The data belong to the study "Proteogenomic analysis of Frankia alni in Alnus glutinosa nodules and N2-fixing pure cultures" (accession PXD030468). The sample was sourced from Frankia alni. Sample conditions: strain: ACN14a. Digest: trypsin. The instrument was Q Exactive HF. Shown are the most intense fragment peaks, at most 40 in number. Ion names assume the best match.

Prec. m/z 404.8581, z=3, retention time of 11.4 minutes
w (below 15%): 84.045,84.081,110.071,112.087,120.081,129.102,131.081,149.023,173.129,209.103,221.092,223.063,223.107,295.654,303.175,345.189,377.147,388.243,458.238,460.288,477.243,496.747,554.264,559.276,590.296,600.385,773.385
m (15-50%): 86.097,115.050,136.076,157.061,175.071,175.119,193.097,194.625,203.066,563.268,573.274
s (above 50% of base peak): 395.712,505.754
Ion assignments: 175.119 (y1 +R), 388.243 (y3 +RG), 194.625 (y3^2), 590.296 (y5 +SD), 295.654 (y5^2), 345.189 (y6^2 +V), 395.712 (y7^2 +T), 477.243 (y8^2 +Y), 505.754 (y9^2 +G), 563.268 (y10^2 +N[Deamidated]), 203.066 (b2 +SN[Deamidated]), 573.274 (y5-17), 773.385 (y7-17), 496.747 (y9-18^2), 554.264 (y10-18^2), 175.071 (a2), 193.097 (int. GY-28), 221.092 (int. GY), 458.238 (int. VSDR), 112.087 (immonium R-17), 136.076 (immonium Y)
First choice: SN[Deamidated]GYTVSDRGR - 99%
Modified residues: deamidation on N2 | Formula: C48H77N17O20 | Precursor mass error: -0.5 ppm | Observed mass: 1211.552 Da